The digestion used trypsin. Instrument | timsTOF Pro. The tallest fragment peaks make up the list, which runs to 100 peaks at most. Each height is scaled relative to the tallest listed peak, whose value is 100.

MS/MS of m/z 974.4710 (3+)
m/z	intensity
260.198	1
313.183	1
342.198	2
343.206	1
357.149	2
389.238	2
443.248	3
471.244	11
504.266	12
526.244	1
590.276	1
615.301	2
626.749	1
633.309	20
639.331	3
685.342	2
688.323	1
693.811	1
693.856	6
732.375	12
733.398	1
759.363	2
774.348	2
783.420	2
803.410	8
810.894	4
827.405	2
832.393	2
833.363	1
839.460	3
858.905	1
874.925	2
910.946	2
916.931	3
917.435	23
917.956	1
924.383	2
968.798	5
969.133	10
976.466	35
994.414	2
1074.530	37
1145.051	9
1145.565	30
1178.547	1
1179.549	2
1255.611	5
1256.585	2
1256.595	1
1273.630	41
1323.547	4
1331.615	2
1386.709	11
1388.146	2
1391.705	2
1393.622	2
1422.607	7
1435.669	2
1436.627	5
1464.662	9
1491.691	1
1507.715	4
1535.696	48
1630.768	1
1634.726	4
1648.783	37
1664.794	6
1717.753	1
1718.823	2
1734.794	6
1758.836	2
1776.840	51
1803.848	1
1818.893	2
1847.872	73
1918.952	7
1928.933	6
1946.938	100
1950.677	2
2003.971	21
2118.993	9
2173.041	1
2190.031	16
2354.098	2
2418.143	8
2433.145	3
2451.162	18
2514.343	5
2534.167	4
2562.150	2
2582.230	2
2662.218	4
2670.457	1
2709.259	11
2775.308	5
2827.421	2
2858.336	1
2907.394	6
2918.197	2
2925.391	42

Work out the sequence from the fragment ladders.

Precursor m/z = 974.4710, charge = 3+, neutral mass = 2920.391 Da.

Stepping through the y ions from the C-terminus, beginning from water plus a proton (19.018):
y2 260.198: +241.180 = a gap that could be K + L/I
y3 389.238: +129.040 = E
y4 504.266: +115.028 = D
y5 633.309: +129.043 = E
y6 732.375: +99.066 = V
y7 803.410: +71.035 = A
y 1074.530: +271.120 = a gap that could be D + R
y 1145.565: +71.035 = A
y 1273.630: +128.065 = Q
y 1386.709: +113.079 = L/I
y 2354.098: +967.389 = a stretch that the mass alone does not identify
y 2451.162: +97.064 = P
y 2709.259: +258.097 = maybe E + E
How far from the last y ion to MH+? 212.14 = a gap that could be L/I + V

b series, reading in from the N-terminus, initial value a proton (1.007):
b 342.198: +341.191 = a stretch that the mass alone does not identify
b 471.244: +129.046 = E
b 639.331: +168.087 = a gap that could be A + P
b 1393.622: +754.291 = a stretch that the mass alone does not identify
b 1464.662: +71.040 = A
b 1535.696: +71.034 = A
b 1648.783: +113.087 = L/I
b 1776.840: +128.057 = Q
b 1847.872: +71.032 = A
b 1946.938: +99.066 = V
b 2003.971: +57.033 = G
b 2118.993: +115.022 = D
b 2190.031: +71.038 = A
b 2418.143: +228.112 = a gap that could be D + L/I, or E + V, or M + P
b 2662.218: +244.075 = a gap that could be D + E, or M(+15.99) + P
b 2775.308: +113.090 = L/I
Final b -> MH+ less water: 128.08 = K

The complement of y 2709.259 lies 129.05 from b 342.198: E
The complement of y 2354.098 lies 71.02 from b 639.331: A

Reading, N- to C-terminus: <212.14>EEPA<754.291>AALQAVGDAVEDELK (unresolved stretches are given as masses). I and L are not distinguished.

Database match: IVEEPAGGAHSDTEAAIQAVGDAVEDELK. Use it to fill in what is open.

212.14 Da is IV, whose residues add up to 212.152.
754.291 Da is GGAHSDTE, whose residues add up to 754.288.
Whole peptide: calculated 2920.394 Da, measured 2920.391.

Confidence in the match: 0.99
What each peak is: 260.198 (y2), 342.198 (b3), 389.238 (y3), 443.248 (a4), 471.244 (b4), 504.266 (y4), 615.301 (y5-H2O), 633.309 (y5), 639.331 (b6), 685.342 (y13-NH3^2), 693.856 (y13^2), 732.375 (y6), 803.410 (y7), 968.798 (p-NH3^3), 969.133 (p-NH3^3 iso1), 1074.530 (y10), 1145.051 (b24^2), 1145.565 (y11), 1255.611 (y12-H2O), 1256.595 (y12-NH3), 1273.630 (y12), 1331.615 (b27^2), 1386.709 (y13), 1388.146 (b28^2), 1393.622 (b14), 1464.662 (b15), 1535.696 (b16), 1630.768 (b17-H2O), 1648.783 (b17), 1758.836 (b18-H2O), 1776.840 (b18), 1847.872 (b19), 1918.952 (a20), 1928.933 (b20-H2O), 1946.938 (b20), 2003.971 (b21), 2118.993 (b22), 2190.031 (b23), 2354.098 (y24), 2418.143 (b25), 2433.145 (y25-H2O), 2451.162 (y25), 2662.218 (b27), 2709.259 (y27), 2775.308 (b28)